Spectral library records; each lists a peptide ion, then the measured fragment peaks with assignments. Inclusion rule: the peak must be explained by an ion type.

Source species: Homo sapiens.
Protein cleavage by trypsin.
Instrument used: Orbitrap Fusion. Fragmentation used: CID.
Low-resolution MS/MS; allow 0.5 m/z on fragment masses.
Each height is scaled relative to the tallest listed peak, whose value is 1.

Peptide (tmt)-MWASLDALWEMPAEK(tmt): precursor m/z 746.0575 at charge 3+
moz 673.41; height 1.00; assignment y4
moz 716.81; height 0.86; assignment b10^2+
moz 652.68; height 0.77; assignment y9^2+ or b9^2+
moz 782.53; height 0.52; assignment b11^2+
moz 804.46; height 0.32; assignment y5
moz 674.48; height 0.32; assignment y4 iso1
moz 1117.57; height 0.29; assignment b8
moz 1118.71; height 0.26; assignment b8 iso1
moz 559.68; height 0.24; assignment b8^2+
moz 337.44; height 0.17; assignment y4^2+
moz 402.73; height 0.15; assignment y5^2+
moz 933.39; height 0.13; assignment y6 or b6
moz 805.62; height 0.10; assignment y5 iso1
moz 1563.74; height 0.10; assignment b11
moz 505.28; height 0.10; assignment y2
moz 376.24; height 0.09; assignment y1
moz 655.42; height 0.08; assignment y4-18
moz 502.82; height 0.08; assignment b7^2+
moz 576.35; height 0.06; assignment y3
moz 1564.68; height 0.06; assignment b11 iso1
moz 1004.53; height 0.06; assignment b7
moz 1432.77; height 0.04; assignment b10
moz 1433.73; height 0.04; assignment b10 iso1
moz 618.33; height 0.04; assignment b3
moz 1005.62; height 0.03; assignment b7 iso1
Match confidence: secure, 99%

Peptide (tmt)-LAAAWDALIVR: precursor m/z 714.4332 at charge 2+
moz 857.51; height 1.00; assignment b6
moz 571.39; height 0.99; assignment y5
moz 1085.66; height 0.39; assignment y10
moz 943.51; height 0.26; assignment y8
moz 1041.64; height 0.20; assignment b8
moz 556.26; height 0.20; assignment b4
moz 343.21; height 0.20; assignment b1
moz 928.47; height 0.18; assignment b7
moz 414.34; height 0.18; assignment b2
moz 485.34; height 0.17; assignment b3
moz 705.40; height 0.16; assignment precursor-18^2+
moz 742.35; height 0.13; assignment b5
moz 872.37; height 0.13; assignment y7
moz 1253.83; height 0.12; assignment b10
moz 315.26; height 0.08; assignment a1
moz 686.54; height 0.07; assignment y6
moz 572.42; height 0.07; assignment y5 iso1
moz 1086.86; height 0.04; assignment y10 iso1
moz 387.28; height 0.03; assignment y3
Match confidence: secure, 99%